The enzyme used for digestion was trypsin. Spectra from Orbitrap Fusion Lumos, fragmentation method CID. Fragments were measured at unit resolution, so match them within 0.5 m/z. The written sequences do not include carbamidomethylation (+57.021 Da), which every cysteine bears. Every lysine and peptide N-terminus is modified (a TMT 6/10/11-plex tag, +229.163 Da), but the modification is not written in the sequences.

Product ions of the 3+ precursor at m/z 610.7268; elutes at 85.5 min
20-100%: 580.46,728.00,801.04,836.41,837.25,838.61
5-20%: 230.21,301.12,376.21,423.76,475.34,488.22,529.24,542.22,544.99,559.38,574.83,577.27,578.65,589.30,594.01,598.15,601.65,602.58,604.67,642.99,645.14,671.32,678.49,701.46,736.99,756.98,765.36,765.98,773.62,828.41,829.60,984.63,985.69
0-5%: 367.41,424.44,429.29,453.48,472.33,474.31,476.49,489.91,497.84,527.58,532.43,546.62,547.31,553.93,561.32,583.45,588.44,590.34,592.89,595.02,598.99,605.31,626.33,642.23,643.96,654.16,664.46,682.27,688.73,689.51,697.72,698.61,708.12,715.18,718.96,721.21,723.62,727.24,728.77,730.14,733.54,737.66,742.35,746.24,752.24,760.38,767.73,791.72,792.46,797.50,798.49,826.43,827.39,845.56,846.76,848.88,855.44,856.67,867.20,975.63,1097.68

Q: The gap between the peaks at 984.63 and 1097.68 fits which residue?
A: Gap: 113.05 | Match: leucine or isoleucine (L/I) | Residue mass: 113.08

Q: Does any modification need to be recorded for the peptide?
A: No, none.

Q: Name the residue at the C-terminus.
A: K, that is, lysine.

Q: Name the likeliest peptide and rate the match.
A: AQLEALELKK [0.99]

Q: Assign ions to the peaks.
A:
| m/z | ion |
|---|---|
| 580.46 | y6 2+ |
| 728.00 | b9 2+ |
| 376.21 | y1 |
| 423.76 | y3 2+ |
| 984.63 | b7 |
| 604.67 | precursor-H2O 3+ |
| 671.32 | b4 |
| 701.46 | y8 2+ |
| 544.99 | y5 2+ |
| 645.14 | y7 2+ |
| 829.60 | y3-NH3 |
| 765.36 | y9 2+ |
| 985.69 | b7 M+1 |
| 542.22 | b3 |
| 301.12 | b1 |
| 733.54 | y2 |
| 742.35 | b5 |
| 429.29 | b2 |
| 855.44 | b6 |
| 975.63 | y4 |
| 1097.68 | b8 |